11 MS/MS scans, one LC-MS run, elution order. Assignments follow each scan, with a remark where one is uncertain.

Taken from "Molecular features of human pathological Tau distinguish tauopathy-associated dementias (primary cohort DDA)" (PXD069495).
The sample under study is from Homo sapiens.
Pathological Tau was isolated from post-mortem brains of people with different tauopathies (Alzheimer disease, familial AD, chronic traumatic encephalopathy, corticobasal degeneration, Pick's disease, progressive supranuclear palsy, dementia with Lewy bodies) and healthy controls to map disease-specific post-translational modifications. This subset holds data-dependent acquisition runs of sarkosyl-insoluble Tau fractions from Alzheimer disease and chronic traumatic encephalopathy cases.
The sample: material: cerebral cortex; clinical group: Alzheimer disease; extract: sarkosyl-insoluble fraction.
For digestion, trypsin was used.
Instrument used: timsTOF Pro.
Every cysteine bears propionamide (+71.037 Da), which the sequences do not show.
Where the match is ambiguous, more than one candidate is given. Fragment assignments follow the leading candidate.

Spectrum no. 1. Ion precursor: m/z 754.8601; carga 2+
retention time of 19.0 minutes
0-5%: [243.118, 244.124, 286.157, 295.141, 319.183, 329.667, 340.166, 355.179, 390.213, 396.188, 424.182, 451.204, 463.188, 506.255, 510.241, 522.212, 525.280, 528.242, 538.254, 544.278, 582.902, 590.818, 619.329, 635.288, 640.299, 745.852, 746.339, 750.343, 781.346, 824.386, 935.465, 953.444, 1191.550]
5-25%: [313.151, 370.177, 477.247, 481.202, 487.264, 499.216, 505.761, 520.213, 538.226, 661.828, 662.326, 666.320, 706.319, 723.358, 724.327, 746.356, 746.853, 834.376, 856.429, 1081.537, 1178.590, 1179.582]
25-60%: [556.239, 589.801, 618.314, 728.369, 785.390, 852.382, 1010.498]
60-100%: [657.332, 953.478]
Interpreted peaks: no ion series assigned
Ranked matches: unassigned

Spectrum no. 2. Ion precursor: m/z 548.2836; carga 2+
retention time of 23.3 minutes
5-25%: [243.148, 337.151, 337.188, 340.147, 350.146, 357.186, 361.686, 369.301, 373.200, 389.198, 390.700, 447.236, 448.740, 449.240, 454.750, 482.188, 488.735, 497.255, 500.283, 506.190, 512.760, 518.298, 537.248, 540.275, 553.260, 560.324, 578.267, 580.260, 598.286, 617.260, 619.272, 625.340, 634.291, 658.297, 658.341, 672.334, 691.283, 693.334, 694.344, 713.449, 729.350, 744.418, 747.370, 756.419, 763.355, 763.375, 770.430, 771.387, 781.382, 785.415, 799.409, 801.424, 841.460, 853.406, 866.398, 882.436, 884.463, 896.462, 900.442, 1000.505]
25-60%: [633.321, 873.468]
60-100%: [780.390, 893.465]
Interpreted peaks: 518.298 [y4]; 633.321 [y5 +D]; 780.390 [y6 +F]; 390.700 [y6^2]; 893.465 [y7 +L]; 447.236 [y7^2]; 512.760 [y8^2 +M]; 578.267 [b5]; 500.283 [y4-18]; 763.355 [y6-17]; 506.190 [internal FDEN]
Ranked matches:
1. AMLFDENKK - fairly high

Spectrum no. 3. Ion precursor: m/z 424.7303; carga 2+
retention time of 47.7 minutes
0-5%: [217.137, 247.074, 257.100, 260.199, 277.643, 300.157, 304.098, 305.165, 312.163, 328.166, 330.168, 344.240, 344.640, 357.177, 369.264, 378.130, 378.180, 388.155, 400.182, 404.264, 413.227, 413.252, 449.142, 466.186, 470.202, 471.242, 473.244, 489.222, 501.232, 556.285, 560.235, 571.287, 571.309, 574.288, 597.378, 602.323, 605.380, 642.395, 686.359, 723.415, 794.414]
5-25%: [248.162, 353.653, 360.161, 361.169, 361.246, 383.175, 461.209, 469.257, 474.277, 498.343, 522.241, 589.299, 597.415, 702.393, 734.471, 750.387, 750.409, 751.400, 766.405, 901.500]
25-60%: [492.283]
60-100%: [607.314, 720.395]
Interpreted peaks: 248.162 [y2 +TK]; 361.246 [y3 +L]; 492.283 [y4 +M]; 607.314 [y5 +D]; 720.395 [y6 +L]; 357.177 [b4]; 474.277 [y4-18]; 589.299 [y5-18]; 702.393 [y6-18]; 470.202 [b5-18]; 247.074 [internal DM]; 300.157 [internal ALD]; 360.161 [internal LDM]; 461.209 [internal DMLT]; 473.244 [internal LDML]
Ranked matches:
1. GALDMLTK - fairly high

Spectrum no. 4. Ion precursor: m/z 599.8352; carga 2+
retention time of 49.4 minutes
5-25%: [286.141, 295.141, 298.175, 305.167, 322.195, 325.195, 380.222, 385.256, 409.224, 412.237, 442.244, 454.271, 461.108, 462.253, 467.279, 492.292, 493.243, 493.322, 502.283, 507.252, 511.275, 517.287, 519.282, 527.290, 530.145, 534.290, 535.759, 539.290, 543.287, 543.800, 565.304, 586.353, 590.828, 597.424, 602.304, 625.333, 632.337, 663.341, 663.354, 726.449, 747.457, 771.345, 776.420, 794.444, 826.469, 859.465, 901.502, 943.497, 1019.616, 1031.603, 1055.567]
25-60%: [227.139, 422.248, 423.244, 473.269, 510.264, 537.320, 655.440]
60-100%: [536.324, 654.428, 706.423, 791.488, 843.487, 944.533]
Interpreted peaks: 536.324 [y4]; 543.287 [y8^2]; 507.252 [b4]; 663.341 [b5 +R]; 776.420 [b6 +L]; 305.167 [y2-17]; 519.282 [y4-17]; 534.290 [y8-18^2]; 859.465 [b7-18]; 590.828 [precursor-18^2]
Ranked matches:
1. IETYRLTFR - low

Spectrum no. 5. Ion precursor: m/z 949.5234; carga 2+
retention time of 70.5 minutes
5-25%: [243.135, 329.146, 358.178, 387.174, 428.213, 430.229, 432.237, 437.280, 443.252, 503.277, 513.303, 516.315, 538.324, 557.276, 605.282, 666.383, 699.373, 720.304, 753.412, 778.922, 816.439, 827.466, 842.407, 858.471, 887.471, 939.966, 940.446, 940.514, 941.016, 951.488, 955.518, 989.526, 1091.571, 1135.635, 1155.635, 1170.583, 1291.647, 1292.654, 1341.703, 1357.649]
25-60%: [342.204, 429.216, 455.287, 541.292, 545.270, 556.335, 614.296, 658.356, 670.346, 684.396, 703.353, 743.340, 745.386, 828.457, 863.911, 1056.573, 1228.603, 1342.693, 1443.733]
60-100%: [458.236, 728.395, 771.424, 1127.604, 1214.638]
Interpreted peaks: 516.315 [y4]; 858.471 [y7 +NVE]; 955.518 [y8 +P]; 658.356 [b6]; 828.457 [b8 +LG]
Ranked matches:
1. DGKPLFLGDPNVELLDR - very low
Further peaks fit a co-eluting peptide: AVCM(ox)LSNTTAIAEAWAR [z=2] - 432.237 [y3]; 605.282 [b5]; 703.353 [y6]; 816.439 [y7]; 887.471 [y8]

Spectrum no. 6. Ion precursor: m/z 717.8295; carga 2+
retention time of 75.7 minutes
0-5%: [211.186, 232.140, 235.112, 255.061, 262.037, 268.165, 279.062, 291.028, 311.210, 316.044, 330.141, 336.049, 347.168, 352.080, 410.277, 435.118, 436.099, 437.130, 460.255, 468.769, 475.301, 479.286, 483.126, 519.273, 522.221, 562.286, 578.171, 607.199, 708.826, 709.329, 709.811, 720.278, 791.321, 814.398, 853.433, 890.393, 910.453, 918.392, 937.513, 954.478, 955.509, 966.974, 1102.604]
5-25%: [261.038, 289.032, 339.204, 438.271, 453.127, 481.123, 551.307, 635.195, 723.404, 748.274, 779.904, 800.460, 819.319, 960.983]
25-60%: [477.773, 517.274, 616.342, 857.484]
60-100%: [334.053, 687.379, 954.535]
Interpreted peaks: no ion series assigned
Ranked matches: not identified

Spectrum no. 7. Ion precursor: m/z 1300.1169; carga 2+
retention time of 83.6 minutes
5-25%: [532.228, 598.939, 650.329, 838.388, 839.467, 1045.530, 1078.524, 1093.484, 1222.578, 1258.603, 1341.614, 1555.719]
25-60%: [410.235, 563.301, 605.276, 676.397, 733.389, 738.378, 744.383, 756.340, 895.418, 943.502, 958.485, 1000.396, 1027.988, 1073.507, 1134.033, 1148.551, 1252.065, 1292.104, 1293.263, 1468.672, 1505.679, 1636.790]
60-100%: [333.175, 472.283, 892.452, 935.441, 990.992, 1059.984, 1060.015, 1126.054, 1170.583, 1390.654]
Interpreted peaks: no ion series assigned
Ranked matches: no peptide assigned

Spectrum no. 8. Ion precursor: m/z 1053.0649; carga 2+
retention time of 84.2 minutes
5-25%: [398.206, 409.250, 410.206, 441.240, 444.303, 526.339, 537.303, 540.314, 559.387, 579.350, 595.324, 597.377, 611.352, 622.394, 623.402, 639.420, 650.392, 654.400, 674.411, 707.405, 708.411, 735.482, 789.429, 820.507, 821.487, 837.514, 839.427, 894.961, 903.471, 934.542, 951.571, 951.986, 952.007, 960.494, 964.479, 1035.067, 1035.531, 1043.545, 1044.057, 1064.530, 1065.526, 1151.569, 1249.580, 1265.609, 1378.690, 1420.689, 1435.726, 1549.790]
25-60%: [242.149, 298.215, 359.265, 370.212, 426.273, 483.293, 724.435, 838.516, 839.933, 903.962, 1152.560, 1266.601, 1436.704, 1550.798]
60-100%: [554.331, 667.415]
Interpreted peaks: no ion series assigned
Ranked matches: no reliable match
A peptide near this m/z would explain some peaks: AILQQLGLNSTCDDSILVK [z=2] - 298.215 [b3]; 359.265 [y3]; 426.273 [b4]; 554.331 [b5]; 667.415 [b6]; 674.411 [y6]; 724.435 [b7]; 837.514 [b8]; 1064.530 [y9]; 1151.569 [y10]; 1265.609 [y11]; 1378.690 [y12]

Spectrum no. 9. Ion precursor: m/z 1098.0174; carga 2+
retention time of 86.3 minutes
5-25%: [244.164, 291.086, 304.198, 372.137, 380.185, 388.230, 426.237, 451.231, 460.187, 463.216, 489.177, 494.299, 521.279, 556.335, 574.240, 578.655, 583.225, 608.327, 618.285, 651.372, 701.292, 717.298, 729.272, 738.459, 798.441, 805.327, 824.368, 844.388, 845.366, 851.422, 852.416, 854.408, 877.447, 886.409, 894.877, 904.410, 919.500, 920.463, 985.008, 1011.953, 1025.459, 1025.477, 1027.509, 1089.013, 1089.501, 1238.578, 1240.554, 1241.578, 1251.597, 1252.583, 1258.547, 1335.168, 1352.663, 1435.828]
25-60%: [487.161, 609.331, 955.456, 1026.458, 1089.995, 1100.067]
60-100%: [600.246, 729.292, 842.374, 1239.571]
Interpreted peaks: no ion series assigned
Ranked matches: unknown

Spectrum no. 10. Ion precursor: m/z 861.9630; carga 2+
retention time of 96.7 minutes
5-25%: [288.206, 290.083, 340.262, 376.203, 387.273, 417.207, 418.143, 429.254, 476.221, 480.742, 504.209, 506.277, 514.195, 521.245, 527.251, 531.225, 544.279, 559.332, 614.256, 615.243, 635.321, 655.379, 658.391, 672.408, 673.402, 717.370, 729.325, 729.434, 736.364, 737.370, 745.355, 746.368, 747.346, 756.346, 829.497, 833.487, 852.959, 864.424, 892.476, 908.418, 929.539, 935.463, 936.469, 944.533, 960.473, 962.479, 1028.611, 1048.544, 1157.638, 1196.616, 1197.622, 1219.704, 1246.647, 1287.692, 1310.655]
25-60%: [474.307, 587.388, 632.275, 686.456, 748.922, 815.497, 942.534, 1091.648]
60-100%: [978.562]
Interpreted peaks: no ion series assigned
Ranked matches: unidentified
A peptide near this m/z would explain some peaks: ILLANFLAQTEALM(ox)R [z=2] - 340.262 [b3]; 506.277 [y4]; 635.321 [y5]; 672.408 [b6]; 736.364 [y6]; 864.424 [y7]; 935.463 [y8]; 1048.544 [y9]

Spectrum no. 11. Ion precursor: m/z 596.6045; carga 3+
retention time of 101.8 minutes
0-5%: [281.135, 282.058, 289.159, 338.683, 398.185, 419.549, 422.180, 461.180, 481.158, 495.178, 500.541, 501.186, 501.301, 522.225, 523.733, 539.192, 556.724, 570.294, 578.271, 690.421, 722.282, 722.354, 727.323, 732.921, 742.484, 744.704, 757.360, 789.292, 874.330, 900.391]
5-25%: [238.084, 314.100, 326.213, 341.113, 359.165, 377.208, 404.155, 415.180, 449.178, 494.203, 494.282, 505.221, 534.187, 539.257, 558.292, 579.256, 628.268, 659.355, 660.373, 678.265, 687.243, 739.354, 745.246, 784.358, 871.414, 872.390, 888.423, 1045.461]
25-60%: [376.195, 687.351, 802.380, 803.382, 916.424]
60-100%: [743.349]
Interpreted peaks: no ion series assigned
Ranked matches: no confident match